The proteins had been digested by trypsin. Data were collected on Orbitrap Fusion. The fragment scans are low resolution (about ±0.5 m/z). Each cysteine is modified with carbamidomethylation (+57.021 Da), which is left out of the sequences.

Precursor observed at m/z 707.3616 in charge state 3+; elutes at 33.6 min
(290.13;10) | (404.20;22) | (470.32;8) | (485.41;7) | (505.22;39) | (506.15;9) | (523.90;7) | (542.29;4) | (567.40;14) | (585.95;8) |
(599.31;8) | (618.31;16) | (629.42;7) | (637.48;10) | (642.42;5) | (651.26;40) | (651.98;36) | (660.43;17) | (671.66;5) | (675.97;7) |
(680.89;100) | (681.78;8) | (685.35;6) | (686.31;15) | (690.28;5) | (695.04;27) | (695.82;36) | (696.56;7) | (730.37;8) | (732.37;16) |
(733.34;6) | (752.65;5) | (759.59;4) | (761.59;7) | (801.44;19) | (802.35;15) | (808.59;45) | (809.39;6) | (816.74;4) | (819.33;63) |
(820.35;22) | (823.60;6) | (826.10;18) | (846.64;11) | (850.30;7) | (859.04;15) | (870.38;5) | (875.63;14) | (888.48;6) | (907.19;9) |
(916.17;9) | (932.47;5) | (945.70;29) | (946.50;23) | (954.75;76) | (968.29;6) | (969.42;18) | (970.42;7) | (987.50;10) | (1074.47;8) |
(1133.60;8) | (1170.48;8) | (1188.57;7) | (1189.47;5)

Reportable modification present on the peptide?
No modification to report.

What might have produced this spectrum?
VISAVEMASVSNISNLTNDR
Confidence in the match: 99%

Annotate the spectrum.
290.13: y2 | 404.20: y3 | 505.22: y4 | 618.31: y5 | 732.37: y6 | 819.33: y7 | 932.47: y8 | 523.90: y9^2 | 1133.60: y10 | 567.40: y10^2 | 660.43: y12^2 | 695.82: y13^2 | 761.59: y14^2 | 826.10: y15^2 | 875.63: y16^2 | 954.75: y18^2 | 470.32: b5 | 599.31: b6 | 730.37: b7 | 801.44: b8 | 888.48: b9 | 987.50: b10 | 1074.47: b11 | 1188.57: b12 | 651.26: b13^2 | 695.04: b14^2 | 808.59: b16^2 | 859.04: b17^2 | 916.17: b18^2 | 870.38: b9-18 | 485.41: b10-18^2 | 585.95: b12-18^2 | 642.42: b13-18^2 | 907.19: b18-18^2 | 506.15: y4 13C | 733.34: y6 13C | 820.35: y7 13C | 1189.47: b12 13C

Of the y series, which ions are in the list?
y2, y3, y4, y5, y6, y7, y8, y9, y10, y12, y13, y14, y15, y16 and y18.

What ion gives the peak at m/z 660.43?
The ion y12^2 gives the peak at m/z 660.43; it corresponds to the last 12 residues (SVSNISNLTNDR), charge 2+.